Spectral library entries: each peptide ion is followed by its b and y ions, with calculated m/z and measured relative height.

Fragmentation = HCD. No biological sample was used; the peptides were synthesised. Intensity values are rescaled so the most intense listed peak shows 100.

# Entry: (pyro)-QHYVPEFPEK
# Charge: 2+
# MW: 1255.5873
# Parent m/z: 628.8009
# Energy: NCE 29
|Mass|I(rel)|Ion|
|---:|---:|---:|
|147.113|4.0|y1|
|249.098|46.0|b2|
|276.155|2.0|y2|
|373.208|26.0|y3|
|412.162|78.0|b3|
|511.230|37.0|b4|
|520.277|15.0|y4|
|649.319|2.0|y5|
|737.325|3.0|b6|
|746.372|100.0|y6|
|845.440|13.0|y7|
|884.394|2.0|b7|
|1008.504|12.0|y8|

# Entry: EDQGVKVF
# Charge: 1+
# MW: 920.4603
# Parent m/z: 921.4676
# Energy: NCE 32
|Mass|I(rel)|Ion|
|---:|---:|---:|
|245.077|13.0|b2|
|373.135|23.0|b3|
|393.250|80.0|y3|
|430.157|84.0|b4|
|529.225|80.0|b5|
|657.320|14.0|b6|
|756.389|100.0|b7|

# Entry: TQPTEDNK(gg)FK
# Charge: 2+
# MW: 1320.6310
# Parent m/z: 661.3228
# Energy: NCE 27
|Mass|I(rel)|Ion|
|---:|---:|---:|
|147.113|2.0|y1|
|230.114|38.0|b2|
|546.770|70.0|y8++|
|650.362|3.0|y4|
|765.389|3.0|y5|
|894.432|6.0|y6|
|995.479|6.0|y7|
|1092.532|100.0|y8|